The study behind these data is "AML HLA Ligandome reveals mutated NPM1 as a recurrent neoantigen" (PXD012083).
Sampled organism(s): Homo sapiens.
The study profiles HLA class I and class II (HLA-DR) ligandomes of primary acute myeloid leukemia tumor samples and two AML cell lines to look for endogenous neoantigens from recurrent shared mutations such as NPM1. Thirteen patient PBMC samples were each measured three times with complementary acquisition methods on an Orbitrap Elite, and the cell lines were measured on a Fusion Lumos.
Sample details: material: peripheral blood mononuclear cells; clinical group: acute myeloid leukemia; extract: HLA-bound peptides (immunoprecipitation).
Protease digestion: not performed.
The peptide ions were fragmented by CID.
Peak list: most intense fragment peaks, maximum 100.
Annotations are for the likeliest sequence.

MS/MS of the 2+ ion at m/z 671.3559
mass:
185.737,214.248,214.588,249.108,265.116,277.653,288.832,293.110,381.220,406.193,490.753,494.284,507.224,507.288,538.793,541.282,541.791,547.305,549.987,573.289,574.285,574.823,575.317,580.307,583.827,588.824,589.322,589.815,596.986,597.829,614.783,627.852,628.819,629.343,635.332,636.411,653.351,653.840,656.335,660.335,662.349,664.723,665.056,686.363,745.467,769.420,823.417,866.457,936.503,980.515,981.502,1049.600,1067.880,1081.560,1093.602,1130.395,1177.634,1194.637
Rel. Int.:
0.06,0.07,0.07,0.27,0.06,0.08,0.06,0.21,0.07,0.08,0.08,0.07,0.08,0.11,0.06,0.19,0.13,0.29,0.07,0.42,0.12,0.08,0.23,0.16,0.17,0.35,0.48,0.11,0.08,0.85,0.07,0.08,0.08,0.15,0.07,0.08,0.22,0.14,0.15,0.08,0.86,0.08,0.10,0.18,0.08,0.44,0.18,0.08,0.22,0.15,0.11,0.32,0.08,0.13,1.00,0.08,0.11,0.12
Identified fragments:
249.108,y2
265.116,a2
293.110,b2
406.193,b3
490.753,b8(2+)
538.793,b9-NH3(2+)
547.305,b9(2+)
573.289,y5
588.824,b10-H2O(2+)
589.322,b10-NH3(2+)
589.815,y10(2+)
597.829,b10(2+)
656.335,b5
662.349,precursor-H2O(2+)
686.363,y6
769.420,b6
823.417,y7
866.457,b7
936.503,y8
980.515,b8
1049.600,y9
1093.602,b9
1177.634,b10-NH3
1194.637,b10
Best match: YEILHLPNLTE
P(correct): 0.99
Modifications: none
Elemental formula: C62H96N14O19
Calculated mass: 1340.6976 Da
Precursor mass error: -0.3 ppm
Cleavages seen: 10 of 10
Source protein: Immunoglobulin G-binding protein A (spa, P38507)
Protein's organism: Staphylococcus aureus
Neutral mass: 1340.697 Da
Order not shown by the fragments: none